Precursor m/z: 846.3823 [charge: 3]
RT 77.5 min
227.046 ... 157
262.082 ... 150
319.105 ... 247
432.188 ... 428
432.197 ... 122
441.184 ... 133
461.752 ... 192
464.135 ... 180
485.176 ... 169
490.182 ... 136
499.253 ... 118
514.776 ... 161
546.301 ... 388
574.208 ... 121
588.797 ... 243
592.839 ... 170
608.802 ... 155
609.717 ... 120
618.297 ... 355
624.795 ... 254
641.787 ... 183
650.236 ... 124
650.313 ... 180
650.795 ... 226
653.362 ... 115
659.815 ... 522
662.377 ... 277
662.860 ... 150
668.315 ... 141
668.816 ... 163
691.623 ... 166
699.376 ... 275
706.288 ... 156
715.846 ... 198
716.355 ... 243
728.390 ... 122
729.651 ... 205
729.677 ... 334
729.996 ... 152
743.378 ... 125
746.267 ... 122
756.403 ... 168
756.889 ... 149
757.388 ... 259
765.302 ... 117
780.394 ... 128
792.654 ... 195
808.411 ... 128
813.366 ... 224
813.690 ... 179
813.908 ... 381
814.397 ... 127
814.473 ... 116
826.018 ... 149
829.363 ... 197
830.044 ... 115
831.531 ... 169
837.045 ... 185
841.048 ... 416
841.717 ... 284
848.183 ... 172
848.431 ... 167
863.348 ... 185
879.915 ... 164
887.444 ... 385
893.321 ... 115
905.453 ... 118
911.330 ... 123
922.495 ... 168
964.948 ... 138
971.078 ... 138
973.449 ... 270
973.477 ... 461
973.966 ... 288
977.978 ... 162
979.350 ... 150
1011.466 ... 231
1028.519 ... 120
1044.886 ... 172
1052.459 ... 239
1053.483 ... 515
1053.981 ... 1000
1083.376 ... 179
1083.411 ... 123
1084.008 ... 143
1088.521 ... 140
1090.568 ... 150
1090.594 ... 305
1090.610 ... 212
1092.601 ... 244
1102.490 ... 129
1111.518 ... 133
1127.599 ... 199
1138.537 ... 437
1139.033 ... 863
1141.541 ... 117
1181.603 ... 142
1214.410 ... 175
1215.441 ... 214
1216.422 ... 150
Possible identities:
#1 TC[+57.0215]GLC[+57.0215]GDFN[+0.9840]GMPVVSELLSHNTK, probability 70%
#2 something else, probability 30%
Precursor neutral mass: 2536.125 Da
Peak annotations: {"262.08": "b2", "319.11": "b3", "432.19": "b4", "499.25": "y4", "514.78": "y9++", "574.21": "b5-H2O", "653.36": "y12-H2O++", "662.38": "y12++", "699.38": "y6", "746.27": "b7-H2O", "756.40": "y14++", "813.91": "y15++", "887.44": "y16++", "893.32": "b8-H2O", "911.33": "b8", "964.95": "y18-NH3++", "973.48": "y18++", "1028.52": "y9", "1053.48": "y19++", "1053.98": "y19++ M+1", "1083.38": "b10", "1127.60": "y10", "1138.54": "y21++", "1139.03": "y21++ M+1", "1214.41": "b11"}

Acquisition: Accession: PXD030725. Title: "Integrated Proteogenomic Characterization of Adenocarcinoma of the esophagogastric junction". Origin (species): Homo sapiens. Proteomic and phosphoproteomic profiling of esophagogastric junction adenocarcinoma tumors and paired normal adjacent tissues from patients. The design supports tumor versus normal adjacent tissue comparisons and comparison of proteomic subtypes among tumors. Sample details: material: esophagogastric junction tissue. Peptides were produced with trypsin as the protease. Note that the instrument was autoflex.